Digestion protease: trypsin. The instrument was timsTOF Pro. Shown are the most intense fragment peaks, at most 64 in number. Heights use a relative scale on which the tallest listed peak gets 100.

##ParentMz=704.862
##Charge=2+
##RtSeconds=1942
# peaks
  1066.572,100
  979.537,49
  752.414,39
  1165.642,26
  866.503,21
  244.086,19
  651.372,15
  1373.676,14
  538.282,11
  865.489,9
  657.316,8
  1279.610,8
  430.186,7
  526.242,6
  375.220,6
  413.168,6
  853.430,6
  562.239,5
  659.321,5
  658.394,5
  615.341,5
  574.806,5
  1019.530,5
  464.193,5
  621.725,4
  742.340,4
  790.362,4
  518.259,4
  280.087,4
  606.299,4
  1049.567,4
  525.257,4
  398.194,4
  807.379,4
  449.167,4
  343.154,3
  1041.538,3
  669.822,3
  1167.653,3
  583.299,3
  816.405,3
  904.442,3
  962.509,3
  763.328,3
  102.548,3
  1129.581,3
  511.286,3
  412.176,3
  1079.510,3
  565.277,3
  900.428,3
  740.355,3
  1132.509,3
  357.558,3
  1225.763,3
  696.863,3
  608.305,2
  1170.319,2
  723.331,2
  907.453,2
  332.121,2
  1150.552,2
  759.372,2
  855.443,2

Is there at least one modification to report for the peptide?
No, none.

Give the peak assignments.
- 343.154: b3
- 375.220: y3
- 412.176: b4-H2O
- 413.168: b4-NH3
- 430.186: b4
- 538.282: y4
- 574.806: y10-NH3²⁺
- 651.372: y5
- 657.316: b6
- 740.355: b7-H2O
- 752.414: y6
- 853.430: b8-H2O
- 865.489: y7
- 962.509: y8-NH3
- 979.537: y8
- 1066.572: y9
- 1132.509: b10-NH3
- 1165.642: y10

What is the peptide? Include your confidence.
1. DQVSNLTLYDLK - confident, 99%

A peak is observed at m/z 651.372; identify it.
m/z: 651.372 | Ion: y5 | Description: the last 5 residues (LYDLK), charge 1+